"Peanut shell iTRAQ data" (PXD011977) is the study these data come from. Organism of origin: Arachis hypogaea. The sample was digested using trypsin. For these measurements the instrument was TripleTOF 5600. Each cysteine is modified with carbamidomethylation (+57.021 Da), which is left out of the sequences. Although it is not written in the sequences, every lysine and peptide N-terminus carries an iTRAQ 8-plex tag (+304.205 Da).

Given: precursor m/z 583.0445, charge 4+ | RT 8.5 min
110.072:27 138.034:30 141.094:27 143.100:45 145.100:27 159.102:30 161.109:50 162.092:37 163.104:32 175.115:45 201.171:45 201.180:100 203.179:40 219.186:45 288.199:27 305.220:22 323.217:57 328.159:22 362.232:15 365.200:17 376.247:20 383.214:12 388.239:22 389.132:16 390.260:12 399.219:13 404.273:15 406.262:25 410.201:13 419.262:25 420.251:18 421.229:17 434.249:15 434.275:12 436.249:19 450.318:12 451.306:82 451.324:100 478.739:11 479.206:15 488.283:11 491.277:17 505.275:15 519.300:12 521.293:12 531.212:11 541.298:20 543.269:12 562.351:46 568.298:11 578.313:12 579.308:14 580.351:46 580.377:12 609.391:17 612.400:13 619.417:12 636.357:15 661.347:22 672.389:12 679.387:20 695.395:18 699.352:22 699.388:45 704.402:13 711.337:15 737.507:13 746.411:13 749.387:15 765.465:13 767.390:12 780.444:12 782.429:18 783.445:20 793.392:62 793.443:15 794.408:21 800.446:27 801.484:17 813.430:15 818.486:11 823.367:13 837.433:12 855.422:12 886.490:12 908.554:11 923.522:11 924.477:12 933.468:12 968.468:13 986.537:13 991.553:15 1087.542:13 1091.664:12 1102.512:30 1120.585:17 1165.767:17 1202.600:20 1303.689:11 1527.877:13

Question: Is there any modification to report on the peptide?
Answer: No, none to report.

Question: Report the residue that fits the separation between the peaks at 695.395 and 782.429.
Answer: The distance between the peaks is 87.034, which fits the residue mass of serine (S), 87.032.

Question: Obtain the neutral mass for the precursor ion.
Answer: Neutral mass = 4 × (m/z − 1.00728) = 2328.149 Da.

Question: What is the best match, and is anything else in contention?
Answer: TDGTNPTEVAAGESDEK [very strong]

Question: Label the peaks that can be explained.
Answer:
406.262: b1
451.324: y1
521.293: b2
562.351: y2-18
578.313: b3
580.351: y2
661.347: b4-18
695.395: y3
782.429: y4
793.392: b5
968.468: y6
1102.512: b8-18
1202.600: b9-17

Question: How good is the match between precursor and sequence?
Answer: The theoretical value, m/z 583.0458, yields a relative error of -2.3 ppm.